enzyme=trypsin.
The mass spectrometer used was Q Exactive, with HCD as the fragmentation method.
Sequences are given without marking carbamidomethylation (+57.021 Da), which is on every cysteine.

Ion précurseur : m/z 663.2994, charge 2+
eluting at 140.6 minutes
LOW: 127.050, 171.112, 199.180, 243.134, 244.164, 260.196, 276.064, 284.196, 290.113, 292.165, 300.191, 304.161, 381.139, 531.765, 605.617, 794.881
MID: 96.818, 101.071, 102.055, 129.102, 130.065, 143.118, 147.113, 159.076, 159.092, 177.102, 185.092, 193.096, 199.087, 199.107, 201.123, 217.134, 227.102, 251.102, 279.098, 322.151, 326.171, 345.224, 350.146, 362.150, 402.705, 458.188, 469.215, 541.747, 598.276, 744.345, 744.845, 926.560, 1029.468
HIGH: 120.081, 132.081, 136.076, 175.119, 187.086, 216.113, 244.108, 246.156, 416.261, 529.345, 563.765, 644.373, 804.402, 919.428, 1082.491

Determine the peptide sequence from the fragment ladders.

The precursor sits at m/z 663.2994 with charge 2+, so the neutral mass is 1324.584 Da.

y ladder, starting at 19.018 for water plus a proton, read from the C-terminus:
y1 175.119: +156.101 = R
y2 246.156: +71.037 = A
y3 345.224: +99.068 = V
y4 416.261: +71.037 = A
y5 529.345: +113.084 = L/I
y6 644.373: +115.028 = D
y7 804.402: +160.029 = C(+57.02)
y8 919.428: +115.026 = D
y9 1082.491: +163.063 = Y
Last y ion to MH+: 243.10 = a gap that fits D + Q, or E + N, or G + W (order open)

Putting the steps together: [243.10 Da]YDCDLAVAR. This is not a full sequence. Each L may be isoleucine.

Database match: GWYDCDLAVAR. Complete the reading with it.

GW accounts for the 243.10 gap (calc. 243.101).
The peptide's calculated mass is 1324.587 Da.

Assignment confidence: 99%
Labelled peaks: Imm-Y 136.076; internal-AV-CO 143.118; Imm-W 159.092; internal-AV 171.112; y1+ 175.119; a2+ 216.113; b2+ 244.108; y2+ 246.156; internal-YD-CO 251.102; internal-DC 276.064; internal-YD 279.098; internal-LAV 284.196; y3+ 345.224; y7++ 402.705; y4+ 416.261; y5+ 529.345; y9++ 541.747; y6+ 644.373; y7+ 804.402; y8+ 919.428; y9+ 1082.491